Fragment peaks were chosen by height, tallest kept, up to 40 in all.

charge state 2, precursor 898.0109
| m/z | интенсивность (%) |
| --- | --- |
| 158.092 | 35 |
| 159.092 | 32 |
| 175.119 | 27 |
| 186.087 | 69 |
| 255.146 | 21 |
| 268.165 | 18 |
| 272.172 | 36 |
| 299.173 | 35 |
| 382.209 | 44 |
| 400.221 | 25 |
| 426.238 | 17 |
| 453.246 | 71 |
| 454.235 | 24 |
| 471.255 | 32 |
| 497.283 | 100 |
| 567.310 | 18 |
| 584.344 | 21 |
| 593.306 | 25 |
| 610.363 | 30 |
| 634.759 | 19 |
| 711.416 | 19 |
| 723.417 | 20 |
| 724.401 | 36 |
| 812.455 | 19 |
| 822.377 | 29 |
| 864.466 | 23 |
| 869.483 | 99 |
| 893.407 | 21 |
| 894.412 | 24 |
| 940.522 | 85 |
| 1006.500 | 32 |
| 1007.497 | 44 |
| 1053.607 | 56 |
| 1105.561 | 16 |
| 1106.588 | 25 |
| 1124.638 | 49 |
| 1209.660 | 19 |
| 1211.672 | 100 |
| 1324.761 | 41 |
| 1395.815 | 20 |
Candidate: [+57.0215]-GALTALSALAGTTLPQPR (moderate)
Precursor neutral mass: 1794.007 Da
Fragment assignments: y1 = 175.119, y2 = 272.172, y4 = 497.283, y5 = 610.363, y6 = 711.416, y7 = 812.455, y8 = 869.483, y9 = 940.522, y10 = 1053.607, y11 = 1124.638, y12 = 1211.672, y13 = 1324.761, y14 = 1395.815, b2 = 186.087, b3 = 299.173, b4 = 400.221, b5 = 471.255, b6 = 584.344, y2-NH3 = 255.146, b4-H2O = 382.209, b5-H2O = 453.246, b8-H2O = 724.401, a2 = 158.092

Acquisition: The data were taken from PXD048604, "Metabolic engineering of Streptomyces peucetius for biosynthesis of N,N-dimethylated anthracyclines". Species: Streptomyces peucetius subsp. caesius. The protease used was trypsin. Instrument: Q Exactive HF; fragmentation: HCD.